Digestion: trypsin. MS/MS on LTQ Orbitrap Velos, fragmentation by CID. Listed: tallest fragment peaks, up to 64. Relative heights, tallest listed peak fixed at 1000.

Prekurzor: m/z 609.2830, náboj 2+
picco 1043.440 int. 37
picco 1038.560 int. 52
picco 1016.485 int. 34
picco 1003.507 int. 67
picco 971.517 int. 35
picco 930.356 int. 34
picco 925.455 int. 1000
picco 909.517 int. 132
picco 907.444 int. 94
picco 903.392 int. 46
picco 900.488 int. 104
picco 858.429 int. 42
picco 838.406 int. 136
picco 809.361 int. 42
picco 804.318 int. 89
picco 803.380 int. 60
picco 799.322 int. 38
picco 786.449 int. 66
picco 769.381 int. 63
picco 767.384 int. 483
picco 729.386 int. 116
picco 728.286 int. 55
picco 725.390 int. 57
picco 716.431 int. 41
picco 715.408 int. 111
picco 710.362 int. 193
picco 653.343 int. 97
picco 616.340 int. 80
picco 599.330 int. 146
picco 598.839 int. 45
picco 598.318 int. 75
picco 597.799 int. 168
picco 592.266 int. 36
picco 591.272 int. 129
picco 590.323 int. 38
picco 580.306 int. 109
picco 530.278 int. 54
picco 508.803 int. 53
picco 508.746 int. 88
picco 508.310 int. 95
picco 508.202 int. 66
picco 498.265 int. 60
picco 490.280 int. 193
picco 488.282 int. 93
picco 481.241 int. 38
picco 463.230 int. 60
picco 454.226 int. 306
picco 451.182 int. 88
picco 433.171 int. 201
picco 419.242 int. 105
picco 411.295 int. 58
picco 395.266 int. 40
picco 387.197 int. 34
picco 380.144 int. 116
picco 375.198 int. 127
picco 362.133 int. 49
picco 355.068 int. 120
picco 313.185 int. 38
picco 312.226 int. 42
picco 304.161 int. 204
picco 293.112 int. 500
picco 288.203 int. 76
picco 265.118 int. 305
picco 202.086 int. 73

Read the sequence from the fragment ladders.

The precursor appears at m/z 609.2830 with charge 2+; its neutral mass is 1216.551 Da.

y ladder as read from the C-terminus, with water plus a proton (19.018) as the base:
y2 288.203: +269.185 = a mass that would fit L/I + R
y3 419.242: +131.039 = M
y4 490.280: +71.038 = A
y5 653.343: +163.063 = Y
y6 710.362: +57.019 = G
y7 767.384: +57.022 = G
y9 925.455: +158.071 = a mass that would fit A + S, or G + T
Spacing between the final y ion and MH+: 292.10 = a mass that would fit E + Y

b ladder from the N-terminus, baseline proton = 1.007:
b2 293.112: +292.105 = a mass that would fit E + Y
b3 380.144: +87.032 = S
b4 451.182: +71.038 = A
b5 508.202: +57.020 = G
b7 728.286: +220.084 = a mass that would fit G + Y
b8 799.322: +71.036 = A
b9 930.356: +131.034 = M
b10 1043.440: +113.084 = L/I
Last b ion to MH+ minus water: 156.11 = R

Reading, N- to C-terminus: <292.105>SAGGYAMLR (unresolved stretches are given as masses). L = Leu or Ile.

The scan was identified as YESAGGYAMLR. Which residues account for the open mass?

- YE: calculated 292.106, observed 292.105
Whole peptide: calculated 1216.555 Da, measured 1216.551.

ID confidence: confident, 99%
Peak identities:
925.455 y9
293.112 b2
767.384 y7
454.226 y9-H2O 2+
265.118 a2
433.171 b4-H2O
710.362 y6
490.280 y4
380.144 b3
419.242 y3
653.343 y5
907.444 y9-H2O
451.182 b4
288.203 y2
508.202 b5
463.230 y9 2+
728.286 b7
362.133 b3-H2O
799.322 b8
1043.440 b10
930.356 b9